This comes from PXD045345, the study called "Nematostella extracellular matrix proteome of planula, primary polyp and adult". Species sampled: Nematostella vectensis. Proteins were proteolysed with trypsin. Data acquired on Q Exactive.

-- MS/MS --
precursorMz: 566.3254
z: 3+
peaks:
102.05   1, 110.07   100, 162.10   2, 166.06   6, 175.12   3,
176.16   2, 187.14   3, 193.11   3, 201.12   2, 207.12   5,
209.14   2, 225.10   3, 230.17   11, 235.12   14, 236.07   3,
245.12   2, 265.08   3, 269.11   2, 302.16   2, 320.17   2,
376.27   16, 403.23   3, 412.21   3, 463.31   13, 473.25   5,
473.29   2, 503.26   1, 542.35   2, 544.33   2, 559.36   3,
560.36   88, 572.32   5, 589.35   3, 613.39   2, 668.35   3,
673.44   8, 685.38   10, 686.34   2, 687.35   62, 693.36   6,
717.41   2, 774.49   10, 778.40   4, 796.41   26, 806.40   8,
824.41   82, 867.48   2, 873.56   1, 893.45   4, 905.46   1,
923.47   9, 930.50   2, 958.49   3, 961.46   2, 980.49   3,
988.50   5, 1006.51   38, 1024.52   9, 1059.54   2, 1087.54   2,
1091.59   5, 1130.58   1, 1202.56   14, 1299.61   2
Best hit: [+229.1629]-ENVDHVTIPSK[+229.1629] 0.99
Calculated mass: 1695.9561 Da
Mass error: -1.0 ppm
Source protein: Isoleucine--tRNA ligase, cytoplasmic (NEMVEDRAFT_v1g168885, A7SCA3)
Neutral mass: 1695.954 Da
Order not shown by the fragments: E1-N2
Ions assigned: 110.07 = Imm-H | 560.36 = y3 | 824.41 = b5 | 687.35 = b4 | 1006.51 = b7-H2O | 796.41 = a5 | 376.27 = y1 | 463.31 = y2 | 230.17 = tag ion | 774.49 = y5 | 923.47 = b6 | 1024.52 = b7 | 806.40 = b5-H2O | 673.44 = y4 | 572.32 = b3 | 473.25 = b2 | 542.35 = y3-H2O | 201.12 = VT internal | 544.33 = a3 | 873.56 = y6 | 102.05 = Imm-E | 905.46 = b6-H2O